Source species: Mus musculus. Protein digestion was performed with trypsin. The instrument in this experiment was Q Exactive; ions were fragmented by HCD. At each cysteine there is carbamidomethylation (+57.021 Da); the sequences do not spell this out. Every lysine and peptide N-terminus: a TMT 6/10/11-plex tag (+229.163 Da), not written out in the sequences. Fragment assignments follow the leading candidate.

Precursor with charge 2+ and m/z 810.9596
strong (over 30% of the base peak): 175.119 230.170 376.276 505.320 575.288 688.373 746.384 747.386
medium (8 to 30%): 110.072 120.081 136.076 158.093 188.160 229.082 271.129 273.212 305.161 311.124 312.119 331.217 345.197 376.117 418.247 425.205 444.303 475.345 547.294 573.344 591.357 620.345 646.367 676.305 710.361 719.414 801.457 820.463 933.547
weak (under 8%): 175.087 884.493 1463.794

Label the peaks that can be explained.
230.170 → whole tag
345.197 → b1
376.276 → y1
418.247 → a2
505.320 → y2
547.294 → a3
575.288 → b3
620.345 → y3
688.373 → b4
719.414 → y4
801.457 → b5
820.463 → y5
884.493 → b6-H2O
933.547 → y6

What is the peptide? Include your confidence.
DTQ(+0.98)LITVDEK
Assignment confidence: near certain, 98%
Not ruled out: -

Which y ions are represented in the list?
y1, y2, y3, y4, y5 and y6.

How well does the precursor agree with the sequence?
The m/z calculates to 810.9585, so the error is +1.4 ppm.

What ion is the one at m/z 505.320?
m/z 505.320 represents y2, namely the last 2 residues (EK), charge 1+.